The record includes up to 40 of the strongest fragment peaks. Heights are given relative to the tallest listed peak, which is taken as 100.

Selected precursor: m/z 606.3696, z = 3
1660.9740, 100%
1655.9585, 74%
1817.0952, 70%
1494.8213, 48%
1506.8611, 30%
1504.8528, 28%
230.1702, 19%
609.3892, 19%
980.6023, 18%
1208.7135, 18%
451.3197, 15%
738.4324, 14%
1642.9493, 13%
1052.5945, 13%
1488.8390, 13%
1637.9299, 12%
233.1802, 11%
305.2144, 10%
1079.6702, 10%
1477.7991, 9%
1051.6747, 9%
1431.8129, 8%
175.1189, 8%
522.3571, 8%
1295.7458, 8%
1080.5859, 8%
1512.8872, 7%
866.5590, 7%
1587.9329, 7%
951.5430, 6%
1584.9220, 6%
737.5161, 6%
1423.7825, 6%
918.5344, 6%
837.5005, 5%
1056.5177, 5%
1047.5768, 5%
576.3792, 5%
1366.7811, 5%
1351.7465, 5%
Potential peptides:
- [+304.2071]-K[+304.2071]ENVESAK[+304.2071], probability 99%
Mods: a TMTpro tag on the N-terminus, a TMTpro tag on K1 and a TMTpro tag on K8 | Elemental formula: C61[13C]21H140N14[15N]6O24 | Theoretical neutral mass: 1816.0876 Da | Precursor error: -0.3 ppm | Intensity explained: 35% | Bond coverage: 7 of 7 | Protein: Inter-alpha-trypsin inhibitor heavy chain H4 isoform X1 (LOC103060470, A0A9F5J9C9) | Residues: 326-333 | Order not shown by the fragments: none
Peak identities:
1660.9740, 100% (unassigned)
1655.9585, 74% (unassigned)
1817.0952, 70% (p)
1494.8213, 48% (unassigned)
1506.8611, 30% (unassigned)
1504.8528, 28% (unassigned)
230.1702, 19% (unassigned)
609.3892, 19% (y3)
980.6023, 18% (b3)
1208.7135, 18% (b5)
451.3197, 15% (y1)
738.4324, 14% (y4)
1642.9493, 13% (unassigned)
1052.5945, 13% (unassigned)
1488.8390, 13% (unassigned)
1637.9299, 12% (unassigned)
233.1802, 11% (unassigned)
305.2144, 10% (intact tag)
1079.6702, 10% (b4)
1477.7991, 9% (unassigned)
1051.6747, 9% (a4)
1431.8129, 8% (unassigned)
175.1189, 8% (unassigned)
522.3571, 8% (y2)
1295.7458, 8% (b6)
1080.5859, 8% (y7)
1512.8872, 7% (unassigned)
866.5590, 7% (b2)
1587.9329, 7% (unassigned)
951.5430, 6% (y6)
1584.9220, 6% (unassigned)
737.5161, 6% (b1)
1423.7825, 6% (unassigned)
918.5344, 6% (unassigned)
837.5005, 5% (y5)
1056.5177, 5% (unassigned)
1047.5768, 5% (unassigned)
576.3792, 5% (unassigned)
1366.7811, 5% (b7)
1351.7465, 5% (unassigned)

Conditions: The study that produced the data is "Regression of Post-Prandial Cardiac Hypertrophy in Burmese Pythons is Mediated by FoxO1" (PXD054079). The sample material stems from Python bivittatus. Experimental condition: material: heart ventricle tissue; mixed: pooled feeding timepoints (TMT multiplex). Digestion was done with trypsin. MS instrument: Q Exactive HF-X. Fragment m/z values are singly charged equivalents where a charge could be assigned, and as recorded otherwise.